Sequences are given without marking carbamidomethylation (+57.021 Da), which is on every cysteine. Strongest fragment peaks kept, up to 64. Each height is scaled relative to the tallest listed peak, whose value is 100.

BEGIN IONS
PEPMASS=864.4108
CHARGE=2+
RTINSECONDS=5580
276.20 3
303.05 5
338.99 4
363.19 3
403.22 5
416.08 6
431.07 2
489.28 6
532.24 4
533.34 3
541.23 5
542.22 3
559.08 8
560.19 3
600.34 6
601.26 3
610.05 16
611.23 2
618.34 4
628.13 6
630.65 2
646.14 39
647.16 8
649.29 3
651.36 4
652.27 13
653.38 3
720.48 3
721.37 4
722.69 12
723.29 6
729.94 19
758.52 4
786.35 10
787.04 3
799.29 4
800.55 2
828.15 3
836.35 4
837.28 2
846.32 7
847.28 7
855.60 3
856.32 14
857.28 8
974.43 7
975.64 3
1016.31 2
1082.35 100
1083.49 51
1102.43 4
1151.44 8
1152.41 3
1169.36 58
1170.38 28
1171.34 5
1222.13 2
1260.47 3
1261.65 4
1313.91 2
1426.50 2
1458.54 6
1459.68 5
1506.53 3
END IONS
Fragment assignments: 303.05 (y2 +QR) | 489.28 (y4 +SV) | 652.27 (y5 +Y) | 799.29 (y6 +F) | 856.32 (y7 +G) | 1082.35 (y9 +PE) | 1169.36 (y10 +S) | 649.29 (y11++ +K) | 722.69 (y12++ +F) | 431.07 (b4) | 559.08 (b5 +K) | 646.14 (b6 +S) | 1151.44 (y10-H2O) | 1426.50 (y12-H2O) | 541.23 (b5-H2O) | 628.13 (b6-H2O) | 560.19 (b5 isotope) | 647.16 (b6 isotope) | 653.38 (y5 isotope) | 857.28 (y7 isotope) | 1083.49 (y9 isotope) | 1170.38 (y10 isotope)
Ranking:
- (pyro)-QGDFKSPEGFYSVQR, almost certain
Mods: cyclisation to pyroglutamate on the N-terminus
Calculated mass: 1726.7951 Da
Precursor mass error: +6.9 ppm
Intensity explained: 66%
Protein's organism: Escherichia coli
Precursor neutral mass: 1726.807 Da

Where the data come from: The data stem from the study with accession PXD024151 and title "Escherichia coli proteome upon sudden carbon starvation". Organism(s): Escherichia coli. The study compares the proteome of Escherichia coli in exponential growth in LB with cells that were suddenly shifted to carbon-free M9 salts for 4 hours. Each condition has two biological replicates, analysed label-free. The sample: material: cells. Protease for the digest: trypsin. Instrument = LTQ Orbitrap Elite; fragmentation = CID. Low-resolution MS/MS; allow 0.5 m/z on fragment masses.